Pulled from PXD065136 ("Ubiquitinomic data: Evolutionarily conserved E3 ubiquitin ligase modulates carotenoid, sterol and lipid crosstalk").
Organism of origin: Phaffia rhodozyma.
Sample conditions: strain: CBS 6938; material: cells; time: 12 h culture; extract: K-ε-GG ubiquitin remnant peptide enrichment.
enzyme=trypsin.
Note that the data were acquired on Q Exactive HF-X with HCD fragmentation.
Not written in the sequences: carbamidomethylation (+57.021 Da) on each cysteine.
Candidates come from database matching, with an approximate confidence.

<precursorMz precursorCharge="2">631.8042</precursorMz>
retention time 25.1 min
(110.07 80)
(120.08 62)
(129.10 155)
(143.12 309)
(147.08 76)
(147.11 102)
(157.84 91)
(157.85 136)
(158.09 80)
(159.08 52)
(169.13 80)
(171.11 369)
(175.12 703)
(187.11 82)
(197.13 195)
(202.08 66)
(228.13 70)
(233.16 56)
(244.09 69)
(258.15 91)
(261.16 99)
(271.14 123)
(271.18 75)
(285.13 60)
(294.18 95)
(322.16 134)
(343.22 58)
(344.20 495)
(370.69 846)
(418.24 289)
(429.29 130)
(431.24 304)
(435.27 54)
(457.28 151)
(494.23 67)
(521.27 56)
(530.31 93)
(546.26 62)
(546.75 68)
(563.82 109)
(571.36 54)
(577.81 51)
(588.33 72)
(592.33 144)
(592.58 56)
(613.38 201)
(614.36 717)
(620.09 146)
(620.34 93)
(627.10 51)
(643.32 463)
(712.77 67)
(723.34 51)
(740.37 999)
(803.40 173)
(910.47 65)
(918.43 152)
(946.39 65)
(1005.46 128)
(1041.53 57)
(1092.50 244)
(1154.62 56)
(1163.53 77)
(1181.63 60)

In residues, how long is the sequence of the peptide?
It contains 12 residues.

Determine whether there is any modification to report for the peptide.
No, nothing to report.

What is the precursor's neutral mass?
1261.594 Da, where the mass equals 2 times (m/z − 1.00728).

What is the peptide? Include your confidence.
VASSDGTDVHFK
Posterior probability: 99%

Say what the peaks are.
110.07 (imm. H); 120.08 (imm. F); 129.10 (y1-H2O+); 143.12 (a2+); 147.11 (y1+); 171.11 (b2+); 258.15 (b3+); 294.18 (y2+); 431.24 (y3+); 494.23 (y9-H2O++); 530.31 (y4+); 546.75 (y10++); 803.40 (y7+); 918.43 (y8+); 1005.46 (y9+); 1092.50 (y10+); 1163.53 (y11+)

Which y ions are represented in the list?
y1, y2, y3, y4, y7, y8, y9, y10 and y11.